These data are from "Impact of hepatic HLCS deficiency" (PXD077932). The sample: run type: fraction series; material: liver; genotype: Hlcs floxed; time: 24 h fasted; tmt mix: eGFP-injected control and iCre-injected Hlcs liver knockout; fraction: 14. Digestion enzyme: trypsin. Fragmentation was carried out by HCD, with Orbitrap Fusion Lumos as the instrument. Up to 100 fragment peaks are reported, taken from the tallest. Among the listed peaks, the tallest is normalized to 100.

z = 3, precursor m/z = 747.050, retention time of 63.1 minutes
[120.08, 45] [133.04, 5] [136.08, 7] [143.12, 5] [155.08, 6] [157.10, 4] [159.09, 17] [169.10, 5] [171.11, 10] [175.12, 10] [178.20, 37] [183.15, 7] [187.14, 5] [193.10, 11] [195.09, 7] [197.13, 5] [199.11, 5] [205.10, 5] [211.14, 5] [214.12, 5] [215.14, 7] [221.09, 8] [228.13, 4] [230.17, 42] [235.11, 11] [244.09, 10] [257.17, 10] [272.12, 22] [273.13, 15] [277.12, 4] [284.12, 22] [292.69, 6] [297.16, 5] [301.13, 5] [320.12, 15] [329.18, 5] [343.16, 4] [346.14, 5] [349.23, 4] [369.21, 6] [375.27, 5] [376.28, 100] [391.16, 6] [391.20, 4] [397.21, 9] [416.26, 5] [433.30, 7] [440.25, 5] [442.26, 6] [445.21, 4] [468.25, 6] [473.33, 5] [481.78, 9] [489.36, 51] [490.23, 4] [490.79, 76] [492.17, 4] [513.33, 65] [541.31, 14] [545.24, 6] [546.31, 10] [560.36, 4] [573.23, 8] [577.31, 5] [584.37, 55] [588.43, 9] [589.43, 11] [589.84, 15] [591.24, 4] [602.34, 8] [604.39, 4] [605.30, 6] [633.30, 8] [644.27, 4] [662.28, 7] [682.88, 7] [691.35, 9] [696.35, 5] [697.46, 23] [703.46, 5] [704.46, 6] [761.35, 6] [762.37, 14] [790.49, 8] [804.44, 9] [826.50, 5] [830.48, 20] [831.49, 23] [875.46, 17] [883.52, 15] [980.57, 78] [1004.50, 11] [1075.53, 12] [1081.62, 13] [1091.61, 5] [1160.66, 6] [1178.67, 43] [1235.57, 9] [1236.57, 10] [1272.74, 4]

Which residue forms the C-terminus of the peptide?
Lysine, written K.

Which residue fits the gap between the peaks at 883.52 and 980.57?
The interval measures 97.05 and matches proline (P), residue mass 97.05.

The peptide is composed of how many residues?
A total of 19 residues.

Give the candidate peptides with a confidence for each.
VGDFGDAVNWPTPGEIAHK[TMT6plex] (0.99)

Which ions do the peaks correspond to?
y1 376.28 | y7 980.57 | y7(2+) 490.79 | y2 513.33 | y3 584.37 | Imm-F 120.08 | y9 1178.67 | intact tag 230.17 | y4 697.46 | internal PGE 284.12 | b3 272.12 | Imm-W 159.09 | internal GDF 320.12 | y9(2+) 589.84 | y6 883.52 | internal NW-28 273.13 | y8(2+) 541.31 | y8 1081.62 | internal AV 171.11 | y2(2+) 257.17 | internal GDA 244.09 | y7-18(2+) 481.78 | internal PGEI 397.21 | b6-18 573.23 | y10(2+) 682.88 | b7 662.28 | internal FGDA 391.16 | internal PG 155.08 | y3(2+) 292.69 | b8 761.35 | internal PGEIAH 605.30 | internal PGEIA 468.25 | y6(2+) 442.26 | y9-18 1160.66 | y5 826.50 | internal NW 301.13 | internal PT 199.11 | internal VN 214.12 | internal FG 205.10 | internal AV-28 143.12 | b6 591.24 | b7-18 644.27 | y4(2+) 349.23 | internal GDAV 343.16 | b2 157.10

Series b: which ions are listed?
b2, b3, b6, b7 and b8.